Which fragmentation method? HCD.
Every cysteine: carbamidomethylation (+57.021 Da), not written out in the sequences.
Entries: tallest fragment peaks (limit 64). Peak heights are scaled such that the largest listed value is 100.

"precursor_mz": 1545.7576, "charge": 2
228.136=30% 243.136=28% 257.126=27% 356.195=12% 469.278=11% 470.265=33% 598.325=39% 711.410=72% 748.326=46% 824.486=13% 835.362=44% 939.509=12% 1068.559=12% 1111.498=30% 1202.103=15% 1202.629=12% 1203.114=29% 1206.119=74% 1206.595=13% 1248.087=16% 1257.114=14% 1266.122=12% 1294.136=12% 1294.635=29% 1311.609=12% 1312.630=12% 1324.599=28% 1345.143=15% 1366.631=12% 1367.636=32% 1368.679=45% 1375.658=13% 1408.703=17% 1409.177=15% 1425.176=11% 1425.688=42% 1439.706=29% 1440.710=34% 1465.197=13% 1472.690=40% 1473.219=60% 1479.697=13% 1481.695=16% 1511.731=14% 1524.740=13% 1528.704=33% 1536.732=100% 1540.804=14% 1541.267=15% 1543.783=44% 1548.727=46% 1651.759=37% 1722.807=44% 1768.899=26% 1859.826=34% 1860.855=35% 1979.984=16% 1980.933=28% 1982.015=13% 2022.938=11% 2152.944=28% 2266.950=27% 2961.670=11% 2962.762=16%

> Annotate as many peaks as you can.
y6 748.326, y7 +S 835.362, y9 +YI 1111.498, y12 +RPD 1479.697, y14 +AT 1651.759, y15 +A 1722.807, y17 +YH 2022.938, b2 +EI 243.136, b4 +VQ 470.265, b5 +Q 598.325, b6 +L 711.410, b7 +I 824.486, b8 +D 939.509, b9 +E 1068.559, b11 +YH 1368.679, b12 +A 1439.706, b17 1979.984, b25^2 1472.690, y23-17^2 1366.631, prec-18^2 1536.732, int. VQQ 356.195, int. IVQQ 469.278, b12+i 1440.710

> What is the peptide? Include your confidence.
{"EIVQQLIDEYHAATRPDYISWGTQEQ": "98%"}

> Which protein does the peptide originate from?
Tubulin gamma-1 chain (TUBG1, P23258), residues 426 to 451.

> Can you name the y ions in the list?
y6, y7, y9, y12, y14, y15 and y17.

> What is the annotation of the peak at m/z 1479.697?
The m/z 1479.697 peak is y12, meaning the last 12 residues (RPDYISWGTQEQ), charge 1+.